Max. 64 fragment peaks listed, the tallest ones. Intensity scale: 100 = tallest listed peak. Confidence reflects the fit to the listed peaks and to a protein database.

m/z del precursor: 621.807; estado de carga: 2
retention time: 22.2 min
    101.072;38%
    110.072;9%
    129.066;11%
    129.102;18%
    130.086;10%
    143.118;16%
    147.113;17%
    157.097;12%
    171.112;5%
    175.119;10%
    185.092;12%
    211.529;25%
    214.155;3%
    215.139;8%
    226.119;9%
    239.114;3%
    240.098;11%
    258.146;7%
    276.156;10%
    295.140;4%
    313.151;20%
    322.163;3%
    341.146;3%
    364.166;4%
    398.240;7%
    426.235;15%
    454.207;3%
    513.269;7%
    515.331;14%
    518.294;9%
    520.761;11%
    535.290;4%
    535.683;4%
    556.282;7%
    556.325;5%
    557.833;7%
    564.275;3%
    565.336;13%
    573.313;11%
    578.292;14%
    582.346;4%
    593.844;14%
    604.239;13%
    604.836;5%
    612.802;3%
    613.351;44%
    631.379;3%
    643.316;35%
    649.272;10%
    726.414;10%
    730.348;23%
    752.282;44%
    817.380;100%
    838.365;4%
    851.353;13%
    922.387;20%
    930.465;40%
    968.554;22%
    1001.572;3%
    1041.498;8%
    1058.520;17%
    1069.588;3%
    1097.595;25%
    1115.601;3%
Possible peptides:
* SPQISSPQENR (99%)
Calculated monoisotopic mass: 1241.6000 Da
Measured neutral mass: 1241.599 Da
Order taken from the database: P7-N10
Assignments: 101.07 = immonium Q | 157.10 = a2 | 175.12 = y1 | 185.09 = b2 | 295.14 = b3-H2O | 313.15 = b3 | 322.16 = y5^2+ | 398.24 = a4 | 426.24 = b4 | 513.27 = b5 | 520.76 = y9-H2O^2+ | 578.29 = y10^2+ | 612.80 = parent-H2O^2+ | 643.32 = y5 | 730.35 = y6 | 817.38 = y7 | 930.47 = y8 | 1041.50 = y9-NH3 | 1058.52 = y9

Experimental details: Sampled organism(s): Homo sapiens. Conditions of this sample: strain: U2OS; material: cells; method: Q Exactive HF; fraction: F1. Peptides were produced with trypsin as the protease. Fragmentation method: HCD.